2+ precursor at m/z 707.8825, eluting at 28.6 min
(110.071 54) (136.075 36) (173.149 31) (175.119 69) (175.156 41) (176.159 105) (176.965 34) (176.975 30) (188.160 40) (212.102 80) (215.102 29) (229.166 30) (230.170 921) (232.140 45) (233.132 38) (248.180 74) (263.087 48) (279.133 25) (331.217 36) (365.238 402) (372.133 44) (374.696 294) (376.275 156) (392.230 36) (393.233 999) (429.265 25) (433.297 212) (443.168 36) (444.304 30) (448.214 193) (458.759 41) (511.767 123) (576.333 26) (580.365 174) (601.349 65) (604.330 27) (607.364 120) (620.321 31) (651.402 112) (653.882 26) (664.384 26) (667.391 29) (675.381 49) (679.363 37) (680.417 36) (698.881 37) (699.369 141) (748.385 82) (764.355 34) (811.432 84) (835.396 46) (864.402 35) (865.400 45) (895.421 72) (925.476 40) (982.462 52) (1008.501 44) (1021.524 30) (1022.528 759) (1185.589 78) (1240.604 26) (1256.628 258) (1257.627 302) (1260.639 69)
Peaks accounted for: 376.275 = y_1+ +K(tmt) | 433.297 = y_2+ +G | 580.365 = y_3+ +F | 651.402 = y_4+ +A | 811.432 = y_5+ +C(cam) | 925.476 = y_6+ +N | 1022.528 = y_7+ +P | 511.767 = y_7++ | 393.233 = b_1+ +(tmt)-Y | 604.330 = b_3+ +PN | 764.355 = b_4+ +C(cam) | 835.396 = b_5+ +A | 982.462 = b_6+ +F | 365.238 = a_1+ | 576.333 = a_3+ | 698.881 = precursor-H2O++ | 699.369 = precursor-NH3++ | 212.102 = int(PN) | 372.133 = int(PNC(cam)) | 443.168 = int(PNC(cam)A) | 136.075 = Y immonium | 230.170 = tag ion
Likeliest peptide: (tmt)-YPNC(cam)AFGK(tmt) [99%]
Modifications: a TMT 6/10/11-plex tag on the N-terminus, carbamidomethylation on C4 and a TMT 6/10/11-plex tag on K8
Chemical formula: C59[13C]8H101N13[15N]2O16S
Precursor mass error: +1.7 ppm
Backbone bonds with an ion: 7 of 7
Residues the ladder does not order: none

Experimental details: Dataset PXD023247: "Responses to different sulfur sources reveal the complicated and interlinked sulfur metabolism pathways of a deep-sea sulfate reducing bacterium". Taxonomy: Oceanidesulfovibrio marinus. Conditions of this sample: run type: fraction series; strain: CS1; material: cells. The protease used was trypsin. How were the spectra acquired? On Q Exactive Plus, using HCD.